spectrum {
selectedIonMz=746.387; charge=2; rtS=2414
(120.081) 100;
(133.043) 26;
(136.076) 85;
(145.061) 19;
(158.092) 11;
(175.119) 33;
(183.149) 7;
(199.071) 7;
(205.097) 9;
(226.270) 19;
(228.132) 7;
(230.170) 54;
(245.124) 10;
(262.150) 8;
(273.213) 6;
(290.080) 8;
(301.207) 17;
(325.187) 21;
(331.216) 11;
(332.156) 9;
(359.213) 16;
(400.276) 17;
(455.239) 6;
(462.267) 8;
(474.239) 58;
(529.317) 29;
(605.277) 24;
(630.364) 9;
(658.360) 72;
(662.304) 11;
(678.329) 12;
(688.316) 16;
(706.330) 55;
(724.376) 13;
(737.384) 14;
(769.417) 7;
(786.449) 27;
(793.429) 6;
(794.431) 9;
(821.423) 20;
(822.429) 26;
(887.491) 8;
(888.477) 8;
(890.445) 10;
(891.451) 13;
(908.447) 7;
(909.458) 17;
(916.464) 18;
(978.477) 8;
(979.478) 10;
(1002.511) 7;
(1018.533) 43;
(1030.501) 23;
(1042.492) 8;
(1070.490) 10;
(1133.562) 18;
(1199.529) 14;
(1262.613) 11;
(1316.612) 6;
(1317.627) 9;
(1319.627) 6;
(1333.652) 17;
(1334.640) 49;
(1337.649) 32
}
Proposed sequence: (tmt)-EDMTPLNLSSR (confident)
Modified residues: a TMT 6/10/11-plex tag on the N-terminus | Theoretical neutral mass: 1490.7602 Da | Bond coverage: 8 of 10 | Organism: Homo sapiens | Precursor neutral mass: 1490.759 Da
Marked peaks: 158.092: y1-NH3, 175.119: y1, 230.170: tag ion, 245.124: y2-NH3, 262.150: y2, 325.187: internal-PLN, 331.216: a1, 332.156: y3-NH3, 359.213: b1, 462.267: y4, 474.239: b2, 605.277: b3, 678.329: a4, 688.316: b4-H2O, 706.330: b4, 737.384: precursor-H2O²⁺, 769.417: y7-NH3, 786.449: y7, 887.491: y8, 916.464: b6, 1002.511: a7, 1018.533: y9, 1030.501: b7, 1133.562: y10

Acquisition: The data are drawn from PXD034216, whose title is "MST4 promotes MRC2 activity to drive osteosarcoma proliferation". The sample derives from Homo sapiens. Protease: trypsin. Acquired on Orbitrap Fusion with HCD.